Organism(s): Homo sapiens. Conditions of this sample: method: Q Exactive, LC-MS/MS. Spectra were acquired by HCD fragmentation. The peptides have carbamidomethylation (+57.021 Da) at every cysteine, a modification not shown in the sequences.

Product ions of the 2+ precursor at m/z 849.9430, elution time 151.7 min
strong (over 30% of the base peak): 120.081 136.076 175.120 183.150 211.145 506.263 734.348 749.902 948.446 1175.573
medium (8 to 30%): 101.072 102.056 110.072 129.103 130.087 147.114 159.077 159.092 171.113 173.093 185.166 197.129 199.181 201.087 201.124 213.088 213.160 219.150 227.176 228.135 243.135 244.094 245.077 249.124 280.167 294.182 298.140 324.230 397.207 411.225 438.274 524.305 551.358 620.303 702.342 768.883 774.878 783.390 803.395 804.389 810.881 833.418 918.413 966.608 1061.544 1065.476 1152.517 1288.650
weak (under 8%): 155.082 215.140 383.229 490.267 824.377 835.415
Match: AEPLINLDVNNPDFK [99%]
Molecular formula: C76H119N19O25 | Explained intensity: 65% | Backbone bonds with an ion: 11 of 14 | Protein match: RNA transcription, translation and transport factor protein (RTRAF, Q9Y224) | Organism: Homo sapiens | Measured neutral mass: 1697.871 Da | Order not fixed by the main ion series: A1-E2, N6-L7, P12-D13
Marked peaks: 211.15 -> int(PL), 120.08 -> F immonium, 183.15 -> int(PL-CO), 1175.57 -> y10, 749.90 -> y13++, 948.45 -> y8, 506.26 -> y4, 734.35 -> y6, 294.18 -> y2, 298.14 -> b3, 129.10 -> y1-H2O, 147.11 -> y1, 1288.65 -> y11, 833.42 -> y7, 411.23 -> b4, 201.09 -> b2, 324.23 -> int(PLI), 438.27 -> int(PLIN), 228.14 -> int(IN), 130.09 -> y1-NH3, 227.18 -> int(LI), 173.09 -> a2, 213.09 -> int(PD), 102.06 -> E immonium, 199.18 -> int(LI-CO), 524.31 -> b5, 620.30 -> y5, 551.36 -> int(PLINL), 383.23 -> a4